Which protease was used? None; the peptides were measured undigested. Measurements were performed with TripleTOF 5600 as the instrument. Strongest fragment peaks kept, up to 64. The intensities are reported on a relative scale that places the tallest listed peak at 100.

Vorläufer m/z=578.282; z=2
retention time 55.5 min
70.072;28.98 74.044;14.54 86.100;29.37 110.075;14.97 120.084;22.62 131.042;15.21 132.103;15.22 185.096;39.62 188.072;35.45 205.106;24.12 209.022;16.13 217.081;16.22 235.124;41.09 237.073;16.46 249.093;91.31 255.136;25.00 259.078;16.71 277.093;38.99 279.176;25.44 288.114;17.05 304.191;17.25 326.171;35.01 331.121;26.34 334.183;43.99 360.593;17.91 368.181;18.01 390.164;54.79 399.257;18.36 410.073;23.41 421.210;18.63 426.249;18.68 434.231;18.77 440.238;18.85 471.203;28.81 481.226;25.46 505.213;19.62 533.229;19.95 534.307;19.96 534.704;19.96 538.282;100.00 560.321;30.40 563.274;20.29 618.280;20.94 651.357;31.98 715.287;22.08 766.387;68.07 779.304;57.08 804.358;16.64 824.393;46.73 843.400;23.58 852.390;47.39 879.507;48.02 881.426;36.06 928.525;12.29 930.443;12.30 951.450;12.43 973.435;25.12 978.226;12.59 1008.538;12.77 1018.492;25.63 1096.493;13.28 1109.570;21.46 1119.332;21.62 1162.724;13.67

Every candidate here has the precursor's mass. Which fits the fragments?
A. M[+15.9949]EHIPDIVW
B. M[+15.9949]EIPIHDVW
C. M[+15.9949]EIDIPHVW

C: M[+15.9949]EIDIPHVW.

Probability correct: 0.99
Annotation:
| m/z | ion |
|---|---|
| 249.093 | a2 |
| 259.078 | b2-H2O |
| 326.171 | b3-CH4SO |
| 390.164 | b3 |
| 440.238 | y7(2+) |
| 538.282 | y4 |
| 618.280 | b5 |
| 651.357 | y5 |
| 766.387 | y6 |
| 824.393 | a7 |
| 852.390 | b7 |
| 951.450 | b8 |